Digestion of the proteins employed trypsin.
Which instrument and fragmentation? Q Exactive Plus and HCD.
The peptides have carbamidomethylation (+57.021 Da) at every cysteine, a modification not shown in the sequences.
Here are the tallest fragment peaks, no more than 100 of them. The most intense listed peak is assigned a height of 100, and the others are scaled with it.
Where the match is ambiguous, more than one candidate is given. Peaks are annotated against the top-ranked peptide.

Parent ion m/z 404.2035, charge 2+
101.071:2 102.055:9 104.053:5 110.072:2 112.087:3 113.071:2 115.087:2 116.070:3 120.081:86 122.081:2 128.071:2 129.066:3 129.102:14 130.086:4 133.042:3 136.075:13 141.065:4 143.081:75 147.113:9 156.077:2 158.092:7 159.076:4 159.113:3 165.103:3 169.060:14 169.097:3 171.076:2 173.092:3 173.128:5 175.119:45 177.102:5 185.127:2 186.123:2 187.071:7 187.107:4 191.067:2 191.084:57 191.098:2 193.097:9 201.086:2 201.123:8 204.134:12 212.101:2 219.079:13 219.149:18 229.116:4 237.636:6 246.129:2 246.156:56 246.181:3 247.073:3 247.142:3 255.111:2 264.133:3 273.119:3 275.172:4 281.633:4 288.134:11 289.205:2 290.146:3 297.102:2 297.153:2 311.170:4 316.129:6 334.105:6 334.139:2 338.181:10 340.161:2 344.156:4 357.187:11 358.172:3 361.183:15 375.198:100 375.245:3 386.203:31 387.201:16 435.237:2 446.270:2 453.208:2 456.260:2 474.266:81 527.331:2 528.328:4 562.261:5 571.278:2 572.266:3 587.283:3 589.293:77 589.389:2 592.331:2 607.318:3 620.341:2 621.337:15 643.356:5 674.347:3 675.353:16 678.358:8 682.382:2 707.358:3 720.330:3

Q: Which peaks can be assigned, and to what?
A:
y1 +R	175.119
y2 +A	246.156
y3 +E	375.198
y4 +V	474.266
y4 2+	237.636
y5 +F	621.337
y5 2+	311.170
y6 +G	678.358
b2 +EG	187.071
b3 +F	334.139
y1-NH3	158.092
y3-H2O	357.187
y3-NH3	358.172
y4-H2O	456.260
b2-H2O	169.060
b3-H2O	316.129
a1	102.055
a2	159.076
internal EA-CO	173.092
internal EA	201.086
internal VE-CO	201.123
internal FV-CO	219.149
internal VE	229.116
internal FV	247.142
R-NH3 immonium	112.087
F immonium	120.081

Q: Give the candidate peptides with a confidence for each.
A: EGFVEAR, probability 99%
Probable co-eluting peptide: SMDLADR (2+, m/z 404.19): b2 219.079, y2 290.146, b3 334.105, y3 361.183, y5 589.293, y6 720.330